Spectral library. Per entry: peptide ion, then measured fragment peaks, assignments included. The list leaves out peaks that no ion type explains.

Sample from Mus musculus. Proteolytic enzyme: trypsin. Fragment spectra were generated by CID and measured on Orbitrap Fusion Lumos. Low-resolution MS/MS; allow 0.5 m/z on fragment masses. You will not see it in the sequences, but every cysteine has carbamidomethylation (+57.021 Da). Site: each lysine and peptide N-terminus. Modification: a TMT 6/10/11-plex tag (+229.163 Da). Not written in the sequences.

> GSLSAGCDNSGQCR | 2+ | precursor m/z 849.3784
-----
[346.28 88] a2
[374.28 176] b2
[459.36 114] a3
[487.35 202] b3
[488.32 82] b3 M+1
[574.40 264] b4
[607.36 75] y5
[617.40 58] a5
[627.45 53] b5-H2O
[645.47 197] b5
[646.45 109] b5 M+1
[702.47 123] b6
[704.36 107] y6-NH3
[721.34 999] y6
[862.53 59] b7
[977.58 761] b8
[1053.45 164] y9
[1091.59 86] b9
[1124.53 126] y10
[1178.62 60] b10
[1211.53 138] y11
[1523.69 76] b13
-----
ID confidence: 0.99

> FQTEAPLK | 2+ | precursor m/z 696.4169
-----
[349.22 96] a1
[376.28 291] y1
[377.28 290] b1
[477.35 134] a2
[505.39 286] b2
[578.41 93] a3
[586.45 999] y3
[587.52 120] y3 M+1
[606.47 192] b3
[657.53 693] y4
[658.54 99] y4 M+1
[687.62 378] precursor-H2O++
[707.44 78] a4
[735.42 677] b4
[736.40 90] b4 M+1
[768.44 73] y5-H2O
[769.49 108] y5-NH3
[786.50 218] y5
[806.49 677] b5
[807.50 147] b5 M+1
[887.58 333] y6
[997.65 81] y7-H2O
[998.59 136] b7-H2O or y7-NH3
[1015.66 307] y7
[1016.62 237] b7
-----
ID confidence: 0.99

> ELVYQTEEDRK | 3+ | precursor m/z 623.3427
-----
[266.66 732] y2++
[324.29 307] y3++
[359.14 165] b1
[376.29 457] y1
[388.79 207] y4++
[472.33 173] b2
[515.41 246] y2-NH3
[532.33 192] y2
[571.41 641] b3
[611.58 319] b8++
[617.58 188] precursor-H2O+++
[649.47 310] y8++
[734.39 326] b4
[755.75 999] y10++
[759.41 167] y4-NH3
[862.56 181] b5
[1336.67 232] b9
[1337.75 186] b9 M+1
-----
ID confidence: 0.99

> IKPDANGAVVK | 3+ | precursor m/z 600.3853
-----
[376.33 131] y1
[456.92 999] b4++
[475.37 144] y2
[549.54 146] b6++
[574.25 162] y3
[578.18 236] b7++
[594.84 101] precursor-H2O+++
[613.49 172] b8++
[645.52 50] y4
[663.14 224] b9++
[700.51 64] b2
[702.49 66] y5
[712.54 58] b10++
[816.49 45] y6
[887.61 197] y7
-----
ID confidence: 0.99

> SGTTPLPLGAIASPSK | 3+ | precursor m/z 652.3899
-----
[376.32 152] y1
[463.37 79] y2
[527.52 147] b9++
[560.41 737] y3
[561.44 157] y3 M+1
[563.00 999] b10++
[576.41 67] b4
[585.51 59] y10++
[619.56 731] b11++
[647.42 108] y4
[698.42 457] b13++
[700.44 90] y5-H2O
[718.49 234] y5
[719.53 66] y5 M+1
[781.61 112] b15-H2O++
[786.49 153] b6
[787.47 44] b6 M+1
[790.59 54] b15++
[831.57 52] y6
[1124.72 146] b10
[1125.73 56] b10 M+1
-----
ID confidence: 0.99